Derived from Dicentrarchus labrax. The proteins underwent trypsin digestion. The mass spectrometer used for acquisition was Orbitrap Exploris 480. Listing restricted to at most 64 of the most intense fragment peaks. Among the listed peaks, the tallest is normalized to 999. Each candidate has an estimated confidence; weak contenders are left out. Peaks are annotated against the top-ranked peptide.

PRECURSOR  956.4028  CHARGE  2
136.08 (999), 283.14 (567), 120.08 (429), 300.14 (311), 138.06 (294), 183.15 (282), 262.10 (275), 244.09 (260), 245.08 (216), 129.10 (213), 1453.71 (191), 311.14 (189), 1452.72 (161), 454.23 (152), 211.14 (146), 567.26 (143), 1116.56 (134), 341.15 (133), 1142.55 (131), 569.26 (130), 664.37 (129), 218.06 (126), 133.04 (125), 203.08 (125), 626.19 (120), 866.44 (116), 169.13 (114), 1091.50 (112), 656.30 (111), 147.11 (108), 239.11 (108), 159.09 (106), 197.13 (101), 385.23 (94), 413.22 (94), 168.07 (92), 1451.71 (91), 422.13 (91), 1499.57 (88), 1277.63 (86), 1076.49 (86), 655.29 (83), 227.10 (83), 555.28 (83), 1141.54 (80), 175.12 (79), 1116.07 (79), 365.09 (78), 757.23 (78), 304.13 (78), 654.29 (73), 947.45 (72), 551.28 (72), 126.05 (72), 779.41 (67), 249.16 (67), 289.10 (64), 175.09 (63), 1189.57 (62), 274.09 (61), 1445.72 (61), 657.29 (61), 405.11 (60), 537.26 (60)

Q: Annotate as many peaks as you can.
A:
262.10  y2 +QD
422.13  y3 +C(cam)
626.19  y5 +M(ox)G
757.23  y6 +M
1499.57  y13
203.08  b2 +MA
300.14  b3 +P
413.22  b4 +L
866.44  b8
244.09  y2-H2O
245.08  y2-NH3
405.11  y3-NH3
175.09  a2
385.23  a4
341.15  int. PEN
365.09  int. M(ox)GC(cam)
454.23  int. LPEN
551.28  int. PLPEN
555.28  int. PENIT
664.37  int. PLPENI
133.04  immonium C(cam)

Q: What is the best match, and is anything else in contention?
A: MAPLPENITSTMM(ox)GC(cam)QD
Confidence: strong
Close rivals: MAPLPENITSTM(ox)MGC(cam)QD, very weak
Same sequence; the site is what is uncertain.

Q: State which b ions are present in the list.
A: b2, b3, b4 and b8.

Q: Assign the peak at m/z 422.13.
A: The peak at m/z 422.13 comes from y3, that is, the last 3 residues (CQD), charge 1+.

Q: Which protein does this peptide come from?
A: Hemopexin (hpxb, A0A8C4HWD1), residues 433 to 449; number of other genes with the same peptide: 1.